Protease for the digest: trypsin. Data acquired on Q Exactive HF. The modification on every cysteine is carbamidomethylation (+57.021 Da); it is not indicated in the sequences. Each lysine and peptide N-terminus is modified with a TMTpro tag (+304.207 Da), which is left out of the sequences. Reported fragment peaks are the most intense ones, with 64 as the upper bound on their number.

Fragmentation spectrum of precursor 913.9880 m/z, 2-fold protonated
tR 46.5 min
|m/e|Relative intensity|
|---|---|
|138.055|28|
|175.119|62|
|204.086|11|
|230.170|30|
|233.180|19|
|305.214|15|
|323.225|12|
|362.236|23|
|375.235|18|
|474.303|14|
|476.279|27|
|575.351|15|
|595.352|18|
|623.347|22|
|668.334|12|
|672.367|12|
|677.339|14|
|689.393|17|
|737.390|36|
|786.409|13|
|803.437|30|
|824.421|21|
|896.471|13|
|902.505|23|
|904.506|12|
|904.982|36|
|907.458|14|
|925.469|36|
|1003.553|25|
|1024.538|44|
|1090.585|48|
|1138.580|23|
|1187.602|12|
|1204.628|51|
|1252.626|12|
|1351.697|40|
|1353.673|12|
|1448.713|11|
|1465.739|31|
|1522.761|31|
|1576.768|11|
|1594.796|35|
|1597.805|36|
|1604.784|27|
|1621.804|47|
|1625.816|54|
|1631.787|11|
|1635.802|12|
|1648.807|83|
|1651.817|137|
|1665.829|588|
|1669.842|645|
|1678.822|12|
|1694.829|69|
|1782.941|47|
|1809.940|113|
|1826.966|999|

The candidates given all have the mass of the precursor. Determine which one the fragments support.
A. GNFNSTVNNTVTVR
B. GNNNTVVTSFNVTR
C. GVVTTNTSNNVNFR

The peptide is GNFNSTVNNTVTVR (A). b and y ions matched to peaks: 22 for A, 8 for B and 3 for C.

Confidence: 0.99
Assignments: 1826.97 -> prec | 175.12 -> y1 | 1204.63 -> y11 | 1090.59 -> y10 | 1024.54 -> b7 | 1351.70 -> y12 | 904.98 -> prec-H2O++ | 737.39 -> b4 | 925.47 -> b6 | 1465.74 -> y13 | 803.44 -> y7 | 476.28 -> b2 | 1003.55 -> y9 | 902.51 -> y8 | 1138.58 -> b8 | 362.24 -> b1 | 623.35 -> b3 | 824.42 -> b5 | 595.35 -> a3 | 375.24 -> y3 | 689.39 -> y6 | 575.35 -> y5 | 305.21 -> tag ion | 474.30 -> y4 | 907.46 -> b6-H2O | 786.41 -> y7-NH3 | 1252.63 -> b9 | 672.37 -> y6-NH3 | 1187.60 -> y11-NH3 | 1353.67 -> b10 | 1448.71 -> y13-NH3